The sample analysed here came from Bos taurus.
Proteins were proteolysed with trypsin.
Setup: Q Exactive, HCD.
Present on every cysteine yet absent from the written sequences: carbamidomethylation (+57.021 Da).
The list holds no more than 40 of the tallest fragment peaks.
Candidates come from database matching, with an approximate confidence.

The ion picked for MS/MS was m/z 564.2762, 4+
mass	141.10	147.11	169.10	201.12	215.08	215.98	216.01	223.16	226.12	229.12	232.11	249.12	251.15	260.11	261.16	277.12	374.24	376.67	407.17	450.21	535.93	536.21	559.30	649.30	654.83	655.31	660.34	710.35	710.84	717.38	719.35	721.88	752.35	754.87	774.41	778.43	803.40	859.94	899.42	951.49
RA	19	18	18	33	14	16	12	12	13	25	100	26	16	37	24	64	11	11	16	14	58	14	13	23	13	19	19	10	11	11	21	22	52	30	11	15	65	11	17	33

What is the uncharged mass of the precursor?
By the relation M = (m/z − 1.00728) × 4, M is 2253.076 Da.

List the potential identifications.
CVFELPAENDKPHDVEINK
Chance of being right: 0.99

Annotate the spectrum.
* 232.11 = a2
* 803.40 = y14²⁺
* 277.12 = int. FE
* 535.93 = y14³⁺
* 260.11 = b2
* 951.49 = y8
* 201.12 = int. VE-CO
* 754.87 = y13²⁺
* 249.12 = int. FE-CO
* 229.12 = int. VE
* 261.16 = y2
* 649.30 = b5
* 719.35 = y12²⁺
* 141.10 = int. PA-CO
* 147.11 = y1
* 169.10 = int. PA
* 407.17 = b3
* 654.83 = y11²⁺
* 717.38 = y6
* 374.24 = y3
* 859.94 = y15²⁺
* 710.84 = y12-NH3²⁺
* 710.35 = y12-H2O²⁺